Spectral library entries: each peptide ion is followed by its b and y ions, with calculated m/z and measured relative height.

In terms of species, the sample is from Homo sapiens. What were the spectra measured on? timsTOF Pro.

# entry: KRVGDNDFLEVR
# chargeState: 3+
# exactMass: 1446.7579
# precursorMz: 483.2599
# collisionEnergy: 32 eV
Peak m/z | int % | Ion
---: | ---: | ---:
274.187 | 31 | y2
393.199 | 49 | b7(2+)
403.230 | 79 | y3
516.314 | 100 | y4
556.320 | 38 | b5
663.382 | 83 | y5
670.363 | 47 | b6
778.409 | 22 | y6
785.390 | 6 | b7
932.458 | 8 | b8

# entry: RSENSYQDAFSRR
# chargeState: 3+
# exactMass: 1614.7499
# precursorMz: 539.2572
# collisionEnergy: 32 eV
Peak m/z | int % | Ion
---: | ---: | ---:
318.682 | 92 | y5(2+)
373.183 | 61 | b3
376.196 | 9 | y6(2+)
487.226 | 63 | b4
565.273 | 97 | y9(2+)
565.320 | 55 | y4
574.258 | 30 | b5
636.358 | 58 | y5
686.816 | 91 | y11(2+)
730.332 | 100 | y12(2+)
737.321 | 64 | b6
751.385 | 48 | y6
879.443 | 71 | y7

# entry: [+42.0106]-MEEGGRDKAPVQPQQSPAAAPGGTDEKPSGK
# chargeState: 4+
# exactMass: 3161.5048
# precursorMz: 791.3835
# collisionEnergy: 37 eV
Peak m/z | int % | Ion
---: | ---: | ---:
388.219 | 49 | y4
516.314 | 50 | y5
536.767 | 100 | y11(2+)
572.286 | 49 | y12(2+)
606.788 | 25 | b11(2+)
645.357 | 44 | y6
670.817 | 33 | b12(2+)
691.849 | 45 | y15(2+)
702.288 | 42 | b6
735.365 | 52 | y16(2+)
760.384 | 46 | y7
817.315 | 35 | b7
847.402 | 18 | b15(2+)
861.431 | 5 | y8
863.424 | 31 | y18(2+)
890.918 | 40 | b16(2+)
911.950 | 51 | y19(2+)
918.453 | 47 | y9
974.963 | 46 | b18(2+)
975.474 | 38 | y10
975.979 | 81 | y20(2+)
1010.481 | 42 | b19(2+)
1016.447 | 33 | b9
1046.000 | 45 | b20(2+)
1072.527 | 42 | y11
1074.040 | 34 | y22(2+)
1143.564 | 23 | y12
1212.568 | 23 | b11
1214.601 | 34 | y13

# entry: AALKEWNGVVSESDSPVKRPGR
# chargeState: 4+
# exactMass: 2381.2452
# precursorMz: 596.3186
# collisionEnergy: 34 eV
Peak m/z | int % | Ion
---: | ---: | ---:
448.775 | 90 | y8(2+)
485.294 | 29 | y4
513.303 | 48 | b5
549.804 | 88 | y10(2+)
614.326 | 73 | y11(2+)
657.842 | 75 | y12(2+)
686.349 | 64 | b13(2+)
699.382 | 39 | b6
707.376 | 100 | y13(2+)
756.910 | 60 | y14(2+)
813.425 | 30 | b7
870.447 | 31 | b8

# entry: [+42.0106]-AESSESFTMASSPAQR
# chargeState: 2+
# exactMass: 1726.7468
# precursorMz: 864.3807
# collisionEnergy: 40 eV
Peak m/z | int % | Ion
---: | ---: | ---:
243.098 | 61 | b2
417.162 | 50 | b4
471.267 | 100 | y4
546.204 | 80 | b5
558.299 | 78 | y5
633.236 | 47 | b6
645.331 | 15 | y6
716.369 | 64 | y7
780.305 | 28 | b7
847.409 | 20 | y8
881.352 | 73 | b8
948.457 | 29 | y9
1083.430 | 24 | b10
1095.525 | 48 | y10
1182.557 | 31 | y11